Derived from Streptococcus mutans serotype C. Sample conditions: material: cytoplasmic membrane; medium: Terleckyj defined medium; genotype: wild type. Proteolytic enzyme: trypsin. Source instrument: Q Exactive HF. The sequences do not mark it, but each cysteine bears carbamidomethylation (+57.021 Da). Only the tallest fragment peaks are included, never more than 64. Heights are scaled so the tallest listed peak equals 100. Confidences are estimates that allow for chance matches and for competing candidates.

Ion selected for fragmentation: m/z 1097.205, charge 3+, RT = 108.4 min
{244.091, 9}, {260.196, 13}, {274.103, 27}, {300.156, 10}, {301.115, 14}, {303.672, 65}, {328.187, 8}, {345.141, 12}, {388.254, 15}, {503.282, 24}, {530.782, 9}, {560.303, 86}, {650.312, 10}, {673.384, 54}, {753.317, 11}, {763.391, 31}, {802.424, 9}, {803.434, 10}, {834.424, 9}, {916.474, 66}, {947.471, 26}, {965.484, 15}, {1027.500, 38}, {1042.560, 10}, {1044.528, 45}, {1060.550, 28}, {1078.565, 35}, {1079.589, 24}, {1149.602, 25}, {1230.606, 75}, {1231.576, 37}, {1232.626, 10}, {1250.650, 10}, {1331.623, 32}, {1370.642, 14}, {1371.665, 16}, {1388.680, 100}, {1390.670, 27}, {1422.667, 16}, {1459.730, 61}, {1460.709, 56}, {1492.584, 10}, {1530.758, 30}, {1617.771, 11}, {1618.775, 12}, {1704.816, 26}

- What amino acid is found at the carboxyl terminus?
  That is lysine (K).

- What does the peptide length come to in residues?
  31 amino acid residues.

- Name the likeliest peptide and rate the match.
  ATSKFDLTTIATGDYSSAAGTWQNELGDQLK [almost certain, 99%]

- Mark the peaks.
  260.196 = y2 +LK, 388.254 = y3 +Q, 503.282 = y4 +D, 560.303 = y5 +G, 673.384 = y6 +L, 802.424 = y7 +E, 916.474 = y8 +N, 1044.528 = y9 +Q, 1230.606 = y10 +W, 1388.680 = y12 +GT, 1459.730 = y13 +A, 1530.758 = y14 +A, 1617.771 = y15 +S, 1704.816 = y16 +S, 650.312 = b6, 763.391 = b7 +L, 965.484 = b9 +TT, 1078.565 = b10 +I, 1149.602 = b11 +A, 1250.650 = b12 +T, 328.187 = y6-H2O++, 1027.500 = y9-NH3, 1371.665 = y12-NH3, 947.471 = b9-H2O, 1060.550 = b10-H2O, 530.782 = b10-H2O++, 244.091 = int. NE, 274.103 = int. TGD, 300.156 = int. ELG, 301.115 = int. GDQ, 345.141 = int. ATGD, 1618.775 = y15 isotope

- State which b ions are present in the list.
  b6, b7, b9, b10, b11 and b12.

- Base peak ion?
  mz=1388.680; ion=y12; description=the last 12 residues (GTWQNELGDQLK), charge 1+

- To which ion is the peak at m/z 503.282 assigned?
  The ion at m/z 503.282 is y4, corresponding to the last 4 residues (DQLK), charge 1+.